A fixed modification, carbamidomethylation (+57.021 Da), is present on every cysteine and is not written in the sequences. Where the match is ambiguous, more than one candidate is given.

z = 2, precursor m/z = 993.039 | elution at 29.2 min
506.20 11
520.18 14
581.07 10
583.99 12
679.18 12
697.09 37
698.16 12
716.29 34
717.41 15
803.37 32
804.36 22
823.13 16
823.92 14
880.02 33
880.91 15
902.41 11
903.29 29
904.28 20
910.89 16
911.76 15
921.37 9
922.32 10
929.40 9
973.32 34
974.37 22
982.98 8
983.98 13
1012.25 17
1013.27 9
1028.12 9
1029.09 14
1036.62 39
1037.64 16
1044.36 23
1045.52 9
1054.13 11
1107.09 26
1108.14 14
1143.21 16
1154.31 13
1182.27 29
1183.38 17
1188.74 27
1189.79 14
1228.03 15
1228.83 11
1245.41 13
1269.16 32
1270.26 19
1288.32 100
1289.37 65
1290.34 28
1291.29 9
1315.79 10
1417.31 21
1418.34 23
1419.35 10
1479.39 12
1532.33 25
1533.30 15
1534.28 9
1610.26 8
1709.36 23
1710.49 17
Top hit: LLLLDEPSMGLSPIMVEK
Confidence: almost certain
Also possible: none
Chemical formula: C89H153N19O27S2; Calculated mass: 1984.0625 Da; Bond coverage: 9 of 17; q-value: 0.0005; Order not fixed by the main ion series: P7-M9, G10-L11, P13-I14, M15-K18
Assignments: y4 = 506.20 | y6 = 716.29 | y7 = 803.37 | y9 = 973.32 | y12 = 1288.32 | y13 = 1417.31 | y14 = 1532.33 | y15^2 = 823.13 | y16^2 = 880.02 | b6 = 697.09 | b9 = 1012.25 | b11 = 1182.27 | b14 = 1479.39 | b6-H2O = 679.18 | p-H2O^2 = 983.98 | b6 isotope = 698.16 | y6 isotope = 717.41 | y9 isotope = 974.37 | b9 isotope = 1013.27 | b11 isotope = 1183.38 | y12 isotope = 1289.37 | y13 isotope = 1418.34 | y14 isotope = 1533.30

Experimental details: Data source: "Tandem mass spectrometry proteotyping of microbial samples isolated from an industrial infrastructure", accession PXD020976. enzyme=trypsin. Recorded on LTQ Orbitrap. Expect fragment mass errors of up to 0.5 m/z.